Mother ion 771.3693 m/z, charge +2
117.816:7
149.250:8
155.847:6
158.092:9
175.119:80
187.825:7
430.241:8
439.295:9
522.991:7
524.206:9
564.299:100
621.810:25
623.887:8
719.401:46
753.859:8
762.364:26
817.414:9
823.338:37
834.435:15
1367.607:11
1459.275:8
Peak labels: 175.119 is y1 | 719.401 is y7 | 834.435 is y8 | 564.299 is y10(2+) | 621.810 is y11(2+) | 823.338 is b7 | 1367.607 is b13 | 158.092 is y1-NH3 | 430.241 is y4-H2O | 817.414 is y8-NH3 | 762.364 is prec-H2O(2+)
Call: SPDDHRDSLASSVR (90%)
Elemental formula: C61H100N22O25; Calculated mass: 1540.7230 Da; Mass error: +0.7 ppm; Intensity explained: 82%; Cleavages seen: 5 of 13; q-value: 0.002; From protein: Pentacotripeptide-repeat region of PRORP domain-containing protein (LtaPh_2017200, A0A640KET7); Observed mass: 1540.724 Da

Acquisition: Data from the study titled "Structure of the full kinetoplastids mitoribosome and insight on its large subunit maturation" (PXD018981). Species in the dataset: Leishmania tarentolae and Trypanosoma cruzi cruzi. Cleavage enzyme: trypsin. The measurements used Q Exactive as the mass spectrometer and HCD for fragmentation.